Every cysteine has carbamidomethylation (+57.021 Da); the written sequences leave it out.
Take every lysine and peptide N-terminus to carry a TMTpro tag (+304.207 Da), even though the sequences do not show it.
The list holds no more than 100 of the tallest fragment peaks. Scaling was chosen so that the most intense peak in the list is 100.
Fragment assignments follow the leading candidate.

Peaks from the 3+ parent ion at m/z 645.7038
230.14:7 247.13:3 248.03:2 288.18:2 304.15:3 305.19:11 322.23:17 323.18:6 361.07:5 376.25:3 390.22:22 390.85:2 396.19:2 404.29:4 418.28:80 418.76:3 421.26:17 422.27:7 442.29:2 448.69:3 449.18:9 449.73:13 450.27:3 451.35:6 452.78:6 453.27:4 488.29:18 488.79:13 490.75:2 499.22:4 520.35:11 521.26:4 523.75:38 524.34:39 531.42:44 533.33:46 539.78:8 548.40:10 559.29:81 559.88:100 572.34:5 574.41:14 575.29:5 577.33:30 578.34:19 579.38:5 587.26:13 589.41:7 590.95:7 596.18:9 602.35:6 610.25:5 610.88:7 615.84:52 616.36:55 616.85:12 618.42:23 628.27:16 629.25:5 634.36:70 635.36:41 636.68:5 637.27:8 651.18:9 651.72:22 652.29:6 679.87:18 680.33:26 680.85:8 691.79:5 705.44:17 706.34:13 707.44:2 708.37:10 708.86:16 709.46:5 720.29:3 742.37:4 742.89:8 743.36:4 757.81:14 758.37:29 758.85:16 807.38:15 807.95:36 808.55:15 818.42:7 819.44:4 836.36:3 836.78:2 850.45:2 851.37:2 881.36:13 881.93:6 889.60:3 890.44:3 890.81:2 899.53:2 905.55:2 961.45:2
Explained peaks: 559.29 = b10++ or y5-H2O; 634.36 = y6; 615.84 = b11++; 523.75 = b9++; 807.95 = b16++; 577.33 = y5; 680.33 = b13++; 651.72 = b12++; 705.44 = y7; 421.26 = y3; 322.23 = y2; 708.86 = b14++; 520.35 = y4; 305.19 = y2-NH3; 818.42 = y8; 422.27 = y3 isotope; 521.26 = y4 isotope; 819.44 = y8 isotope; 376.25 = b1; 720.29 = b5; 304.15 = y2-H2O; 889.60 = y9
Top hit: AASDAALAAALAGGVVFR
Estimated probability: 0.99
Molecular formula: C80[13C]7H144N22[15N]2O25
Mass error: -0.7 ppm
Intensity explained: 33%
Cleavages seen: 10 of 17
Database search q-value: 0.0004
Source protein: NH(3)-dependent NAD(+) synthetase (nadE, A0A291QJS4)
Location: 116-133
Taxon: Streptomyces formicae

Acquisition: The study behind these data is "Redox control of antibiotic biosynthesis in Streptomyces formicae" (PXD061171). Sample organism: Streptomyces formicae. Sample details: material: whole-cell biomass; medium: SFM agar; time: 5 days growth. enzyme=trypsin. Acquisition: CID on Orbitrap Eclipse. The fragment scans are low resolution (about ±0.5 m/z).